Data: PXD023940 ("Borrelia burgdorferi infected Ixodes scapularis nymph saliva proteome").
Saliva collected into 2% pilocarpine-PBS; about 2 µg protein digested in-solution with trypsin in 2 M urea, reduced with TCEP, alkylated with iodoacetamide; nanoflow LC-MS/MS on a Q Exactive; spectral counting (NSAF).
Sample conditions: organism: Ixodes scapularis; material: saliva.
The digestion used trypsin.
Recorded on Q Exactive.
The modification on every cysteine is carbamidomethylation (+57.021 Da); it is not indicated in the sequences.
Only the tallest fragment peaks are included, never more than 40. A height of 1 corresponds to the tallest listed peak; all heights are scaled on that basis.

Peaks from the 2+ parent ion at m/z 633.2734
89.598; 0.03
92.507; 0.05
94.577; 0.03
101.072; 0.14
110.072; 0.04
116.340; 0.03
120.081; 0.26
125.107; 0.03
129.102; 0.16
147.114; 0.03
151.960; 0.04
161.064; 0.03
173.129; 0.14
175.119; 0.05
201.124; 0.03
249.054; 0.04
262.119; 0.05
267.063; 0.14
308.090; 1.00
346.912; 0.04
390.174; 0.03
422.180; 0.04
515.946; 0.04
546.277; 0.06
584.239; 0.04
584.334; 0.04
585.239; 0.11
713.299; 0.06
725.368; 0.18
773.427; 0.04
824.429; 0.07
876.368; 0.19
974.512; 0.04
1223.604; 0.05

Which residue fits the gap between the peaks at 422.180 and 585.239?
Between the peaks lies a gap of 163.059, matching tyrosine (Y), for which the residue mass is 163.063.

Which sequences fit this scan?
FNQYQYSCR (confident)

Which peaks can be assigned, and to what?
120.081 is imm F | 876.368 is y6 | 101.072 is imm Q | 585.239 is y4 | 713.299 is y5 | 262.119 is b2 | 175.119 is y1 | 422.180 is y3 | 390.174 is b3

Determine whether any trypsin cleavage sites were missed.
There are none.